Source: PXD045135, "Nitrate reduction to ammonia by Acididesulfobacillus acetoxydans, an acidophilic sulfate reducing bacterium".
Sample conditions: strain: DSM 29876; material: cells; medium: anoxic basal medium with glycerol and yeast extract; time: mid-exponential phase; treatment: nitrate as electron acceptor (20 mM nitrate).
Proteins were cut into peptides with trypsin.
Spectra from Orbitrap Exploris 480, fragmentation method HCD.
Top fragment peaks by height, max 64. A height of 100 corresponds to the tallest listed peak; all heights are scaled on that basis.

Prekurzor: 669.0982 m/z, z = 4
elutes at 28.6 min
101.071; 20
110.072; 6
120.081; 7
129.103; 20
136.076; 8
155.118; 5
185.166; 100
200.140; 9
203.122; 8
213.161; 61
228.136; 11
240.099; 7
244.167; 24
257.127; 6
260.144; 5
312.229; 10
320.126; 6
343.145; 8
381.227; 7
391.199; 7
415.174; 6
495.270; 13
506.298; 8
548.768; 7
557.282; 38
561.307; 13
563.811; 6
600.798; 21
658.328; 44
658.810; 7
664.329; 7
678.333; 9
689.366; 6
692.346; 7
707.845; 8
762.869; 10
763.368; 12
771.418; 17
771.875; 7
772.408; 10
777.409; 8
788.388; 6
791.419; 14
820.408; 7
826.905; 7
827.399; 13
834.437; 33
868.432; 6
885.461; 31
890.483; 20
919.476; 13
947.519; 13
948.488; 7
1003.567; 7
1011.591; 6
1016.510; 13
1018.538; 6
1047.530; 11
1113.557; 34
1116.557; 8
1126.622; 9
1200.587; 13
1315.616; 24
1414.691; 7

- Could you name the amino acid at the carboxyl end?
  The residue is lysine (K).

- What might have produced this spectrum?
  IVVMKDGFIQQVDSPMNLYNHPK
Probability: 99%
Runners-up: none

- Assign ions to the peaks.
  244.167: y2, 381.227: y3, 495.270: y4, 658.328: y5, 771.418: y6, 885.461: y7, 1016.510: y8, 1113.557: y9, 557.282: y9²⁺, 1200.587: y10, 600.798: y10²⁺, 1315.616: y11, 1414.691: y12, 707.845: y12²⁺, 771.875: y13²⁺, 213.161: b2, 312.229: b3, 890.483: b8, 1003.567: b9, 129.103: y1-H2O, 868.432: y7-NH3, 548.768: y9-NH3²⁺, 762.869: y13-H2O²⁺, 763.368: y13-NH3²⁺, 826.905: y14-H2O²⁺, 827.399: y14-NH3²⁺, 185.166: a2, 257.127: QQ internal, 260.144: MK internal, 320.126: DGF internal, 343.145: PMN internal, 415.174: YNH internal, 101.071: Q immonium, 110.072: H immonium, 120.081: F immonium, 136.076: Y immonium
Probable co-eluting peptide: GGLYLGLESVSSR [z=2] - 228.136: b3, 391.199: b4, 561.307: b6, 664.329: y6, 777.409: y7, 834.437: y8, 947.519: y9